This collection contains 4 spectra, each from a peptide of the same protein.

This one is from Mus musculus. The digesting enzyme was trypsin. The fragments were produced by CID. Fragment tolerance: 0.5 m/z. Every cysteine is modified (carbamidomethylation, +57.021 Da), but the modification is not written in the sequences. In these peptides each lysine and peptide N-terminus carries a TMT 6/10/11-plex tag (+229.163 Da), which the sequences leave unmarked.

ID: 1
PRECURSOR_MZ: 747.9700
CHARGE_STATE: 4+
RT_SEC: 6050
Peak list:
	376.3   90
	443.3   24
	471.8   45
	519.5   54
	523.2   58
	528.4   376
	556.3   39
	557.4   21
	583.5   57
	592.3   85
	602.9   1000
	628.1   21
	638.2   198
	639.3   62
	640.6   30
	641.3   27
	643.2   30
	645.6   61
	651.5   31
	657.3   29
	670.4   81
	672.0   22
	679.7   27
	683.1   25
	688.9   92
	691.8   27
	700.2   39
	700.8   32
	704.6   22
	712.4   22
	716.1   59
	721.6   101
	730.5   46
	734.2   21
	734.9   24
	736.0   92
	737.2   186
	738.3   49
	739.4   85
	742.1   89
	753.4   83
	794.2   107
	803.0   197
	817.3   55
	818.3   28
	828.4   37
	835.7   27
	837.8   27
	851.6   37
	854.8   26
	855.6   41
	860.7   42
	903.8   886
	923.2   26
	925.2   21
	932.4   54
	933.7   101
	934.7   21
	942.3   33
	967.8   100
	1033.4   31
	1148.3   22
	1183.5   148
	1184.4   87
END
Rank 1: NVLSGQNLQPPVIPLFPVIKK
Confidence: 0.99
Runners-up: none
Peaks accounted for: {"376.3": "y1", "443.3": "b2", "528.4": "a3", "556.3": "b3", "592.3": "b9²⁺", "602.9": "y12³⁺", "828.4": "b6", "903.8": "y12²⁺", "967.8": "y13²⁺", "1183.5": "b9", "1184.4": "b9 M+1"}

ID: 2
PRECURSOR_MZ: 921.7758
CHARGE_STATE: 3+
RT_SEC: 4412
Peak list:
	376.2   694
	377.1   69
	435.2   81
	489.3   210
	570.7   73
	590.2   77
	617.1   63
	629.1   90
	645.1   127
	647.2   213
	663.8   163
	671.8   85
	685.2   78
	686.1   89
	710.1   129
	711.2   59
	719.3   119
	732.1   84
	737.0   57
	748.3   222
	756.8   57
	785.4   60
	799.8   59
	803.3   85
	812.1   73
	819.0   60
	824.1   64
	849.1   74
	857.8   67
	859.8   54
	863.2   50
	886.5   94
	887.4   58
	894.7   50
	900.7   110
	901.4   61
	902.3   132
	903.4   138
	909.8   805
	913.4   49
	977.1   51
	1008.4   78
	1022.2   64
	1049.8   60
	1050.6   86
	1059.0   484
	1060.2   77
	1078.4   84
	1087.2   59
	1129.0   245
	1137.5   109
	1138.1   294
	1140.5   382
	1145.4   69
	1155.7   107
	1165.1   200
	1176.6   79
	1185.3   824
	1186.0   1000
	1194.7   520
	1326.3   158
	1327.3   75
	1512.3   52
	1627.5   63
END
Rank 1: ASWASSTGYWGEDSEGDTGTIK
Confidence: 0.99
Runners-up: none
Peaks accounted for: {"376.2": "y1", "377.1": "y1 M+1", "489.3": "y2", "590.2": "y3", "645.1": "b4", "647.2": "y4", "663.8": "b10²⁺", "710.1": "y12-H2O²⁺", "719.3": "y12²⁺", "732.1": "b5", "748.3": "y5", "756.8": "b12²⁺", "803.3": "y13-H2O²⁺", "812.1": "y13²⁺", "857.8": "b14²⁺", "863.2": "y6", "902.3": "b7-H2O or y7-H2O", "903.4": "y7-NH3", "977.1": "b8", "1008.4": "b17²⁺", "1049.8": "b18-H2O²⁺", "1059.0": "b18²⁺", "1078.4": "b19-H2O²⁺", "1129.0": "b20-H2O²⁺", "1138.1": "b20²⁺", "1140.5": "b9", "1185.3": "b21-H2O²⁺", "1194.7": "b21²⁺", "1326.3": "b10", "1327.3": "b10 M+1", "1627.5": "b13"}

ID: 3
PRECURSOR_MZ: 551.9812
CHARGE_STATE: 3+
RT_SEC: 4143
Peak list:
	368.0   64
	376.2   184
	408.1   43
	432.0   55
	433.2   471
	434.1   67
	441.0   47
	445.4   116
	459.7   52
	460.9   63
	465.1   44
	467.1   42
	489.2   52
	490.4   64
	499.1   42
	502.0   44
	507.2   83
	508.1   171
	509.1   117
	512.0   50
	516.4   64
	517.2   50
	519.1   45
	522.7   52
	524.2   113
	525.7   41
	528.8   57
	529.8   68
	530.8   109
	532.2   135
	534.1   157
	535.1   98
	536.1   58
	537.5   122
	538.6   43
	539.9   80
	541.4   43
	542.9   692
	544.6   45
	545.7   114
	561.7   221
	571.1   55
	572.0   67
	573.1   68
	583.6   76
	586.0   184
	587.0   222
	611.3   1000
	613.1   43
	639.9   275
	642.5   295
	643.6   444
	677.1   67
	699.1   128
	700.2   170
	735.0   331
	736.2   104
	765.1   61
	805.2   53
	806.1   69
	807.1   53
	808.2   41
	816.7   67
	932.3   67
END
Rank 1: TFLSSPMEVGK
Confidence: 0.98
Runners-up: none
Peaks accounted for: {"376.2": "y1", "433.2": "y2", "434.1": "y2 M+1", "445.4": "y6²⁺", "532.2": "y3 or y8²⁺", "561.7": "b8²⁺", "611.3": "b9²⁺", "639.9": "b10²⁺"}

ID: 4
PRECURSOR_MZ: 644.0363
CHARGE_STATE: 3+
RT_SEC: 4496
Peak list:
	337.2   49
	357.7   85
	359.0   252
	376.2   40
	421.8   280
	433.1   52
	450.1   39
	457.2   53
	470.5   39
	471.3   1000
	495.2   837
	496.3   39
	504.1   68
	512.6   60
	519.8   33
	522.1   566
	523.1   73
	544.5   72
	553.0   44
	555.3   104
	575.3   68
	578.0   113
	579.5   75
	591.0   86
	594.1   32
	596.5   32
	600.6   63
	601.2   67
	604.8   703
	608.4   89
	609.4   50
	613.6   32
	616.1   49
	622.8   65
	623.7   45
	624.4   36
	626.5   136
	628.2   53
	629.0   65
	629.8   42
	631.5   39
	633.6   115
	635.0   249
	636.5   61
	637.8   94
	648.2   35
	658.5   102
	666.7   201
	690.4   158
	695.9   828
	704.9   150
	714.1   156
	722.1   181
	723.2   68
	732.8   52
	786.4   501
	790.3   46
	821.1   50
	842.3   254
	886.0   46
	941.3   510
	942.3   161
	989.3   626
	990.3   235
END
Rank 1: VSQGLQVPAVSLYPSR
Confidence: 0.99
Runners-up: none
Peaks accounted for: {"357.7": "b5²⁺", "359.0": "y3", "471.3": "b7²⁺", "495.2": "y9²⁺", "504.1": "y4-H2O", "522.1": "y4", "523.1": "y4 M+1", "555.3": "b9²⁺", "601.2": "b4", "604.8": "b10²⁺", "635.0": "y5", "637.8": "p-H2O³⁺", "648.2": "b11²⁺", "695.9": "b12-H2O²⁺", "704.9": "b12²⁺", "714.1": "b5", "722.1": "y6", "723.2": "y6 M+1", "786.4": "b13²⁺", "821.1": "y7", "842.3": "b6", "941.3": "b7", "942.3": "b7 M+1", "989.3": "y9", "990.3": "y9 M+1"}

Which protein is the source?
Rap guanine nucleotide exchange factor 2 (Rapgef2, Q8CHG7).

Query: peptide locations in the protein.
TFLSSPMEVGK (304-314), NVLSGQNLQPPVIPLFPVIKK (855-875), VSQGLQVPAVSLYPSR (1049-1064), ASWASSTGYWGEDSEGDTGTIK (1323-1344).

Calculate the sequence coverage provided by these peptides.
70 of 1496 residues (5%).